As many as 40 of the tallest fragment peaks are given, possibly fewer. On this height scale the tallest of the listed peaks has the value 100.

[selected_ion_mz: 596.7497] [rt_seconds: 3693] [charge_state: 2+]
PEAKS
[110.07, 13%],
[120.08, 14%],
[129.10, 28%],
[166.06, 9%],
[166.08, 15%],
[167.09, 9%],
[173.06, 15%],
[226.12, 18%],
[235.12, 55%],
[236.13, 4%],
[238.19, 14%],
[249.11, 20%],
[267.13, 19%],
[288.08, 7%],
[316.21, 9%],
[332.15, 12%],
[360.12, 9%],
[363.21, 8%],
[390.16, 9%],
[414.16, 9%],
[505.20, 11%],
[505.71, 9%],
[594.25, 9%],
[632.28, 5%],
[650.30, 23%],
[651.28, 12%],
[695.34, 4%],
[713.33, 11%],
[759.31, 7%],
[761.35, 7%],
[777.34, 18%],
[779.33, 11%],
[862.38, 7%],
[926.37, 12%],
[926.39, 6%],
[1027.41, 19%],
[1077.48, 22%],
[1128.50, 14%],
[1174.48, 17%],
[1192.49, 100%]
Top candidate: DGDKPHEM[Oxidation]TF (high, 99%)
Modifications: oxidation on M8
Elemental formula: C50H73N13O19S
Calculated mass: 1191.4866 Da
Intensity explained: 53%
Cleavages seen: 8 of 9
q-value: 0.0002
Observed mass: 1191.485 Da
Order not fixed by the main ion series: P5-H6
Assignments:
1192.49,prec
650.30,b6
1077.48,y9
267.13,y2
1027.41,b9
777.34,y6
173.06,b2
166.08,y1
120.08,imm F
110.07,imm H
926.37,b8
779.33,b7
505.20,b9-H2O 2+
390.16,b7 2+
414.16,y3
288.08,b3
759.31,y6-H2O
632.28,b6-H2O

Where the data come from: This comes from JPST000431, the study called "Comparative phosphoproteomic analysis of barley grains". Conditions of this sample: organism: Hordeum vulgare; material: seed embryo; extract: phosphopeptide enrichment (HAMMOC). Digest: trypsin. These spectra were measured on TripleTOF 5600.